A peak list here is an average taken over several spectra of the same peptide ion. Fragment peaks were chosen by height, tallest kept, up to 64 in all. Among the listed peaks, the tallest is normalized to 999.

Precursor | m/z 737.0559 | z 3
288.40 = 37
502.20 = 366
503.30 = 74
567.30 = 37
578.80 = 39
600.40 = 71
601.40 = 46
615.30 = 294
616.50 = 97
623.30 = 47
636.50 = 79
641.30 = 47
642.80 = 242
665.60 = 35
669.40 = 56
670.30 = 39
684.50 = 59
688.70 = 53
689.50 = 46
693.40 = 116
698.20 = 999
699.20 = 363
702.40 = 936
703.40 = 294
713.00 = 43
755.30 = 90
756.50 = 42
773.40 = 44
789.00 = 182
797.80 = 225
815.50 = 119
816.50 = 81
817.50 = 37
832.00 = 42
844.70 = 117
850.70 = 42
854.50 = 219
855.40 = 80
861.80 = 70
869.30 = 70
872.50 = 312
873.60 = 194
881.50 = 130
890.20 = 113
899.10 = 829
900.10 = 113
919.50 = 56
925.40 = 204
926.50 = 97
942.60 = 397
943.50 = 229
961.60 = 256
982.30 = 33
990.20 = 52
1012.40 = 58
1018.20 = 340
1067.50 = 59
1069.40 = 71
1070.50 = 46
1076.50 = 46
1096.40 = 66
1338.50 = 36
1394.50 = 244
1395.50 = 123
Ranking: {"IVISPGPC[+57.0215]TPDEAGISLDVIR": "firm, 99%"}
Molecular formula: C96H161N25O32S
Calculated mass: 2208.1460 Da
From protein: Aminodeoxychorismate synthase component 2 (pabA, P00903)
Protein's organism: Escherichia coli
Residues the ladder does not order: I1-I3, P5-G6, P10-E12, D18-V19
Peaks accounted for: y4+ at 502.20 | y5+ at 615.30 | y6+ at 702.40 | y7+ at 815.50 | y8+ at 872.50 | y9+ at 943.50 | y12++ at 642.80 | y13++ at 693.40 | y14++ at 773.40 | y17++ at 899.10 | y18++ at 942.60 | b6+ at 567.30 | b9+ at 925.40 | b13++ at 669.40 | b14+ at 1394.50 | b14++ at 698.20 | b16++ at 797.80 | b19++ at 961.60 | b20++ at 1018.20 | b16-H2O++ at 789.00 | b17++ or y8-H2O+ at 854.50 | y4+ M+1 at 503.30 | y6+ M+1 at 703.40 | y7+ M+1 at 816.50 | y8+ M+1 at 873.60 | b14+ M+1 at 1395.50

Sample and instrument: Source species: Escherichia coli. The spectra were recorded with CID fragmentation. Fragment masses are of low resolution, good to about 0.5 m/z.